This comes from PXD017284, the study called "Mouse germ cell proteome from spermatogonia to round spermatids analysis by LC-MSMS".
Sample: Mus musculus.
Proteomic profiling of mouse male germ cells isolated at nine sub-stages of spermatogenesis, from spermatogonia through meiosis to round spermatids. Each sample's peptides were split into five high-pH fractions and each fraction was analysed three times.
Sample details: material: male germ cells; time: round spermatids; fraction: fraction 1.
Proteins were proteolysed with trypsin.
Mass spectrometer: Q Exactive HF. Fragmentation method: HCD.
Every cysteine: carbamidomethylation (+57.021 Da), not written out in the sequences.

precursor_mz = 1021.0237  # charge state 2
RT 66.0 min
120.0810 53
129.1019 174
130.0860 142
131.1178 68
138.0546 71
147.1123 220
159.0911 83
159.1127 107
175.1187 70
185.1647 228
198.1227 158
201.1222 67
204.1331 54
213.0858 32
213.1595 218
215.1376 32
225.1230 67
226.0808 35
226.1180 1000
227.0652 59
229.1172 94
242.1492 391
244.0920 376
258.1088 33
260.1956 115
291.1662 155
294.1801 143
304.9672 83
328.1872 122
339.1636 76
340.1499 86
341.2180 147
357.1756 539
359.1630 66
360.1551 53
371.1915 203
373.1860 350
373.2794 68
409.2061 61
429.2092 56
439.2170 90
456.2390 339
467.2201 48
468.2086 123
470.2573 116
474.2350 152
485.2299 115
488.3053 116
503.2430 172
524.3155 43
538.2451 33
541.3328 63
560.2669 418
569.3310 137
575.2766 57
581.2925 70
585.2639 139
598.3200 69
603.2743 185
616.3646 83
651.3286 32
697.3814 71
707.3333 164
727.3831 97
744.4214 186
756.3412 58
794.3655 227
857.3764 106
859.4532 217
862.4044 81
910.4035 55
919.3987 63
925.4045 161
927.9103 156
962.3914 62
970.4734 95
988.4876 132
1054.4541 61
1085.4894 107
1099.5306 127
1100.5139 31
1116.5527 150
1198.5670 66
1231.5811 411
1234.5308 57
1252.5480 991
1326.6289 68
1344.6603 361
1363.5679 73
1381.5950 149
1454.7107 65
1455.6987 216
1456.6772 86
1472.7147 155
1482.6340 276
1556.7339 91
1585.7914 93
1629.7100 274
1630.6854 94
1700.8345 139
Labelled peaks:
* 129.1019 = y(1)-H2O
* 130.0860 = y(1)-NH3
* 147.1123 = y(1)
* 185.1647 = a(2)
* 213.1595 = b(2)
* 260.1956 = y(2)
* 341.2180 = b(3)
* 357.1756 = LQD internal
* 373.2794 = y(3)
* 439.2170 = b(4)-NH3
* 456.2390 = b(4)
* 470.2573 = LQDL internal
* 485.2299 = QDLQ internal
* 488.3053 = y(4)
* 541.3328 = a(5)
* 569.3310 = b(5)
* 616.3646 = y(5)
* 697.3814 = b(6)
* 744.4214 = y(6)
* 859.4532 = y(7)
* 970.4734 = y(8)-H2O
* 988.4876 = y(8)
* 1099.5306 = y(9)-NH3
* 1116.5527 = y(9)
* 1231.5811 = y(10)
* 1326.6289 = y(11)-H2O
* 1344.6603 = y(11)
* 1454.7107 = y(12)-H2O
* 1455.6987 = y(12)-NH3
* 1472.7147 = y(12)
* 1585.7914 = y(13)
* 1700.8345 = y(14)
Call: VLQDLQLDQEN[+0.9840]QQDLLK (0.99)
Formula: C87H145N23O33
Precursor error: -2.3 ppm
Bond coverage: 15 of 16
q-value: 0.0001
From protein: Leucine zipper transcription factor-like protein 1 (Lztfl1, Q9JHQ5)
Location: 188-204
Protein's organism: Mus musculus
Precursor neutral mass: 2040.033 Da